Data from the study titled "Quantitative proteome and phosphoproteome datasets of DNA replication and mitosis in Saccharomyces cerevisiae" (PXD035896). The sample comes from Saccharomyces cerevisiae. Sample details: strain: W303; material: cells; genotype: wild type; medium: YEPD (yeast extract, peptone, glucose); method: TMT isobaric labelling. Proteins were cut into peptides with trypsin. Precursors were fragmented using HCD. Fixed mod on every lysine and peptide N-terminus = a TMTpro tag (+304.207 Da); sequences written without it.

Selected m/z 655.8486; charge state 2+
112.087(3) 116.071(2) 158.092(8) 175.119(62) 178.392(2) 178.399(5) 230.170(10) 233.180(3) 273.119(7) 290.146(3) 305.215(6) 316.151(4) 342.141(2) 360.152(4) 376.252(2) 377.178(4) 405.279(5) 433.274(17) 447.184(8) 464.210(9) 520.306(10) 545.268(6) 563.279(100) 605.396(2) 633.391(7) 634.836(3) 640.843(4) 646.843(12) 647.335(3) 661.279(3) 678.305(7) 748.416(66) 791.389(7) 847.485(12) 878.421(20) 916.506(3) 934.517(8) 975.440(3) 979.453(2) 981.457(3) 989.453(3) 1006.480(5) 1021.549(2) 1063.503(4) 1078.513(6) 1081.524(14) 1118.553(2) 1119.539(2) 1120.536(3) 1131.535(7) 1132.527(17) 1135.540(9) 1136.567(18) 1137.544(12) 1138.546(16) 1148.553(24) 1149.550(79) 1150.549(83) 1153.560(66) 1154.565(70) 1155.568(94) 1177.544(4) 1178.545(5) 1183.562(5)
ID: QSLDVSSDR (99%)
Molecular formula: C47[13C]7H92N14[15N]2O21
Monoisotopic mass: 1309.6798 Da
Precursor error: +2.1 ppm
Bonds covered: 8 of 8
Order not fixed by the main ion series: none
Peak labels: y1 = 175.119; y2 = 290.146; y3 = 377.178; y4 = 464.210; y5 = 563.279; y6 = 678.305; y7 = 791.389; y8 = 878.421; b1 = 433.274; b2 = 520.306; b3 = 633.391; b4 = 748.416; b5 = 847.485; b6 = 934.517; b7 = 1021.549; b8 = 1136.567; y1-NH3 = 158.092; y2-NH3 = 273.119; y3-NH3 = 360.152; y4-NH3 = 447.184; y5-H2O = 545.268; y6-NH3 = 661.279; b6-H2O = 916.506; b8-NH3 = 1119.539; a1 = 405.279; a3 = 605.396; p-H2O^2+ = 646.843; p-NH3^2+ = 647.335; int. SLD = 316.151; imm(R-NH3) = 112.087; cleaved tag = 305.215; b8-NH3 M+1 = 1120.536